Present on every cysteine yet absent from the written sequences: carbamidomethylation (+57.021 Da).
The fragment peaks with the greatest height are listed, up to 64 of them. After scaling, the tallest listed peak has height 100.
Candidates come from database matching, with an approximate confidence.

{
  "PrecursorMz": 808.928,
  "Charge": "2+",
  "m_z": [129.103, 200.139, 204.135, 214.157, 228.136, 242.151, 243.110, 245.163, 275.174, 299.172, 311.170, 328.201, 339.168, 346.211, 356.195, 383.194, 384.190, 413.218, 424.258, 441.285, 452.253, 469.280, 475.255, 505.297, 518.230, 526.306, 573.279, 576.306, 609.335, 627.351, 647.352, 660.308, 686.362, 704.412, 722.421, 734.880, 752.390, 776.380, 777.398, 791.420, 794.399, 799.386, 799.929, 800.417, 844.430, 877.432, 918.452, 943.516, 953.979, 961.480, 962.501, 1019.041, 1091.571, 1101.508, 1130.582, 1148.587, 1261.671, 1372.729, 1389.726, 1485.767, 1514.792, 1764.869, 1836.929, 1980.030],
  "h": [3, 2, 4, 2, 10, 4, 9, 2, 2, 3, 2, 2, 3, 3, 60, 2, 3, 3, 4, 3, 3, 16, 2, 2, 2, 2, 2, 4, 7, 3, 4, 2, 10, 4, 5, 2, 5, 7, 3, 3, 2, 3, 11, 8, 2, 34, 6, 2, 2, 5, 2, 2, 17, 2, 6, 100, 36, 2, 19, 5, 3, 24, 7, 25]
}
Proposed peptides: not identified

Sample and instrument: Material from Diplonema papillatum was analysed. The sample: strain: ATCC 50162; material: cells; medium: ocean salt medium with 1% horse serum and 0.04% yeast extract; time: late exponential phase. The proteins were cleaved with trypsin. Instrument for these spectra: LTQ Orbitrap Elite. Processing: isotope clusters collapsed and converted to charge 1; other peaks left as measured.